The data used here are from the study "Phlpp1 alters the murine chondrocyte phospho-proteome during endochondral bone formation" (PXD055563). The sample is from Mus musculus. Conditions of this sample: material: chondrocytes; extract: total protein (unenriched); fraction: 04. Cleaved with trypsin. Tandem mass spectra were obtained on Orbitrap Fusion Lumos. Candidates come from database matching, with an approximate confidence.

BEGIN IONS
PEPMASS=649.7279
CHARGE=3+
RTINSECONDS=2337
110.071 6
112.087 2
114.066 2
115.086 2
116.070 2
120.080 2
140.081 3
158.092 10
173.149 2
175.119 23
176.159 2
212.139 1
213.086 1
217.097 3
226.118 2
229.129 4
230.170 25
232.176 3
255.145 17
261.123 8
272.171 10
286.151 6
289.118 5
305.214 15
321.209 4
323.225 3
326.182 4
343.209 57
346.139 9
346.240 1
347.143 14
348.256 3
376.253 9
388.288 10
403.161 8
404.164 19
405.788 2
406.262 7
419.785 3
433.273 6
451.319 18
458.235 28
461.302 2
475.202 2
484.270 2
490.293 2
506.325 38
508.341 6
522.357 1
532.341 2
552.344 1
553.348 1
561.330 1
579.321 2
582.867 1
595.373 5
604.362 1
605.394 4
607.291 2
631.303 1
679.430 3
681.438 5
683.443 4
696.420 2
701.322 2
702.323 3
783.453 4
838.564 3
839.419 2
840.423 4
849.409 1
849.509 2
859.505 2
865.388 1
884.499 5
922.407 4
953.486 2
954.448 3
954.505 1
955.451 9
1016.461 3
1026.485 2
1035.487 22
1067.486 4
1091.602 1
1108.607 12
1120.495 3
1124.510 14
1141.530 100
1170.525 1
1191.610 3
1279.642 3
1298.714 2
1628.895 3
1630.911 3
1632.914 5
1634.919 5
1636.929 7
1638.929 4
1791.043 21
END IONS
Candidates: {"(tmtpro)-TK(tmtpro)PQTSTSGK(tmtpro)": 0.90}
Modifications: a TMTpro tag on the N-terminus, a TMTpro tag on K2 and a TMTpro tag on K10
Monoisotopic mass: 1946.1618 Da
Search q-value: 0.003
Protein match: Proliferation marker protein Ki-67 (Mki67, E9PVX6)
Protein's organism: Mus musculus
Order not shown by the fragments: P3-Q4
Identified fragments:
mz,ion
305.21,cleaved tag
406.26,b1
419.79,b2 2+
451.32,y1
508.34,y2
532.34,b4 2+
582.87,b5 2+
595.37,y3
696.42,y4
783.45,y5
838.56,b2
884.50,y6
1091.60,y8-H2O